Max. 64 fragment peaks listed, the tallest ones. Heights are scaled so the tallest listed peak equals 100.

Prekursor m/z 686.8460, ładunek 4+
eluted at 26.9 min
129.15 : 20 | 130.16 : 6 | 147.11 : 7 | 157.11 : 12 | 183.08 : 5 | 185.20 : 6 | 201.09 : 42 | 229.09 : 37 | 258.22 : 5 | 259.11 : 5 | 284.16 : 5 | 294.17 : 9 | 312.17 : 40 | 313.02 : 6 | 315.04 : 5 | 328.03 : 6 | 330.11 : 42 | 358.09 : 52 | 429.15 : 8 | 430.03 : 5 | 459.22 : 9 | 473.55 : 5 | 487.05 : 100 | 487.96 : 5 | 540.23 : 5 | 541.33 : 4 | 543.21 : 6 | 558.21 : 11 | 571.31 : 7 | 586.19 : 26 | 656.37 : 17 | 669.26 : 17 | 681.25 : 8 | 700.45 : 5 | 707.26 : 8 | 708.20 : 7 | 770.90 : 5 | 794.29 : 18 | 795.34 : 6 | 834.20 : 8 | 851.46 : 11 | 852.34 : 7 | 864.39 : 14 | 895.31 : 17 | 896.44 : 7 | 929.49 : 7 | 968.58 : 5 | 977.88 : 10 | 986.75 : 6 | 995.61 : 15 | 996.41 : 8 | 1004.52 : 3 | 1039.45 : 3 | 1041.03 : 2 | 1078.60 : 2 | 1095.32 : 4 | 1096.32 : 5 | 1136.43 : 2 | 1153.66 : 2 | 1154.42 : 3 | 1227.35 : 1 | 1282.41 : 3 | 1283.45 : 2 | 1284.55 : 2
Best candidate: ALKETLVGGSSGFSKENGSTSSSSAVEK
Confidence in the match: 90%
Modifications: none
Formula: C114H190N32O46
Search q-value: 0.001
Precursor neutral mass: 2743.355 Da
What each peak is:
- 358.09: y3-NH3
- 129.15: y1-H2O
- 794.29: y8
- 656.37: b6
- 895.31: y9
- 995.61: y21 2+
- 157.11: a2 or b3 2+
- 851.46: y17 2+ or b9-H2O
- 429.15: y4-NH3
- 707.26: y7
- 147.11: y1
- 896.44: y9 M+1
- 185.20: b2
- 543.21: b5
- 1282.41: y13
- 1039.45: y11
- 1136.43: y12-NH3
- 1283.45: y13 M+1

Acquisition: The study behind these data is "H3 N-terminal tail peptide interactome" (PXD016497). Source species: Xenopus laevis. Experimental condition: material: egg extract; extract: biotinylated H3.3 N-terminal tail peptide pull-down, streptavidin beads. Digestion: trypsin. Fragmentation: HCD; instrument: Orbitrap Fusion. Fragment m/z values are accurate only to about 0.5.